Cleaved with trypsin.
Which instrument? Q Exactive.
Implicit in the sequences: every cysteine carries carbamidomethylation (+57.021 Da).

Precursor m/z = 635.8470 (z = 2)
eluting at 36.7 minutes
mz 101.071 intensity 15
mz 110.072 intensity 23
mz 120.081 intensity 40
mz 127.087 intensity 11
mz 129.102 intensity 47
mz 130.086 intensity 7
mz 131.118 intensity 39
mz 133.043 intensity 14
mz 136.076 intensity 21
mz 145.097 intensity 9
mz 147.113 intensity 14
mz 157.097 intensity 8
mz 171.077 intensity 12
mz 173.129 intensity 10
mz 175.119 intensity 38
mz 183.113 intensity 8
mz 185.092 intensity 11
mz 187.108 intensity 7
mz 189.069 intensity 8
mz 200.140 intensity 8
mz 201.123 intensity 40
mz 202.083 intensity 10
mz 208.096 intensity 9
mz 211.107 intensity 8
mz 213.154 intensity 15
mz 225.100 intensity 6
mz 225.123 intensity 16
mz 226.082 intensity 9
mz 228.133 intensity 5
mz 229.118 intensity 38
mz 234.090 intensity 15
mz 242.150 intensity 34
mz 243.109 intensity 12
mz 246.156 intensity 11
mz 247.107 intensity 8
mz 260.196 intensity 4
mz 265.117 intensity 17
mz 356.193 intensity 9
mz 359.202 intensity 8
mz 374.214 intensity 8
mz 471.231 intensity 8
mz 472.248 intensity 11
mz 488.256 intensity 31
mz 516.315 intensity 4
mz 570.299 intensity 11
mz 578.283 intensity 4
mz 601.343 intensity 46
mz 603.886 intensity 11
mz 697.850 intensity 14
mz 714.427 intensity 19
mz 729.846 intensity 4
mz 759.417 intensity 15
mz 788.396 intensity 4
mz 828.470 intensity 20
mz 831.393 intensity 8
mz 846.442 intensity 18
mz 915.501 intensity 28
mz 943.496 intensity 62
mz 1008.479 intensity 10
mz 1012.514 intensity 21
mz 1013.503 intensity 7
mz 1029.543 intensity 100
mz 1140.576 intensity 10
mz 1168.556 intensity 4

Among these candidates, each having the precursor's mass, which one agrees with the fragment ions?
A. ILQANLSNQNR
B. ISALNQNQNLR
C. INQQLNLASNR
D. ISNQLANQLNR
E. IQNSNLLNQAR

Selected: E, IQNSNLLNQAR. Ion types: b and y; matched: 1 for A, 2 for B, 4 for C, 3 for D and 11 for E.

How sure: 99%
Fragment assignments: immonium Q (101.071); y(1) (175.119); b(2)-NH3 (225.123); b(2) (242.150); y(2) (246.156); b(3) (356.193); y(3) (374.214); y(4)-NH3 (471.231); y(4) (488.256); y(10)-H2O(2+) (570.299); y(5) (601.343); y(6) (714.427); y(7) (828.470); y(8) (915.501); y(9)-NH3 (1012.514); y(9) (1029.543); y(10)-NH3 (1140.576)